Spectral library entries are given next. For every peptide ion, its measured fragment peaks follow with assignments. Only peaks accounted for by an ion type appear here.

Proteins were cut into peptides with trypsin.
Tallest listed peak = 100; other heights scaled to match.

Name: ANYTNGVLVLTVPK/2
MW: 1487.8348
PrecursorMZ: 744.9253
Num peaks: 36
129.10 45 y1-H2O
136.08 69 imm. Y
147.11 14 y1
158.09 7 a2
186.09 88 b2
216.10 5 int(TN)
237.12 15 int(YT-CO)
244.17 100 y2
250.12 8 int(NY-CO)
265.12 11 int(YT)
271.14 8 int(NGV)
273.12 2 int(TNG)
278.11 5 int(NY)
321.16 3 a3
332.12 5 b3-NH3
343.23 14 y3
349.15 21 b3
372.19 4 int(TNGV)
427.29 6 int(LVLT)
444.28 16 y4
450.20 7 b4
557.37 28 y5
604.23 12 b6-NH3
656.43 21 y6
703.30 10 b7-NH3
720.34 4 b7
769.52 47 y7
868.59 10 y8
925.61 34 y9
932.48 3 b9
1022.62 5 y10-NH3
1039.65 46 y10
1123.68 7 y11-NH3
1140.70 39 y11
1285.75 5 y12-H2O
1303.76 10 y12
Assignment confidence: high

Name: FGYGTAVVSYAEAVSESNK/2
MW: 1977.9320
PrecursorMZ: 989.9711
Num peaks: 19
120.08 24 imm. F
129.10 100 y1-H2O
136.08 42 imm. Y
147.11 15 y1
348.19 9 y3
508.22 8 b5-H2O
564.26 35 y5
579.26 20 b6-H2O
663.33 15 y6
668.34 10 a7
678.33 16 b7-H2O
696.33 13 b7
734.37 19 y7
863.41 30 y8
934.44 27 y9
1097.51 24 y10
1184.54 64 y11
1283.61 71 y12
1382.68 29 y13
Assignment confidence: high

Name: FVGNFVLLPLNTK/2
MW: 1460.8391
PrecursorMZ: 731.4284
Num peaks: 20
120.08 60 imm. F
147.11 10 y1
219.15 54 a2
247.15 18 b2
304.16 5 b3
319.14 12 int(GNF)
325.19 13 int(PLN)
329.18 2 int(LNT)
345.17 3 y3-NH3
362.20 13 y3
390.21 5 a4
401.18 10 b4-NH3
418.21 11 b4
426.24 9 int(PLNT)
555.32 10 y5-NH3
572.34 100 y5
647.32 4 b6-NH3
798.51 37 y7
897.58 30 y8
1215.71 25 y11
Assignment confidence: high

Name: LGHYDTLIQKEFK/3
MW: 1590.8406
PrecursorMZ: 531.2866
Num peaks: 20
110.07 90 imm. H
120.08 69 imm. F
136.08 49 imm. Y
147.11 100 y1
294.18 36 y2
308.17 55 b3
405.21 38 y3-H2O
551.32 38 y4
586.26 22 b5
642.85 13 y10^2+
662.35 48 y5-NH3
669.29 32 b6-H2O
679.38 57 y5
687.31 63 b6
772.40 18 a7
782.39 32 b7-H2O
792.46 63 y6
800.39 59 b7
913.48 14 b8
1421.75 32 y11
Assignment confidence: high

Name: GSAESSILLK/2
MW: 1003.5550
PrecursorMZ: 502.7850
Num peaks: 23
102.05 13 imm. E
117.07 24 a2
145.06 24 b2
147.11 36 y1
198.09 41 b3-H2O
216.10 5 b3
260.19 31 y2
286.10 3 int(ESS-H2O)
288.16 15 int(SSI)
304.11 2 int(ESS)
373.28 22 y3
401.24 13 int(SSIL)
417.20 5 int(ESSI)
486.37 6 y4
573.40 17 y5
614.28 4 b7-H2O
642.41 3 y6-H2O
660.43 100 y6
727.36 3 b8-H2O
771.46 21 y7-H2O
789.47 69 y7
842.50 4 y8-H2O
860.51 41 y8
Assignment confidence: high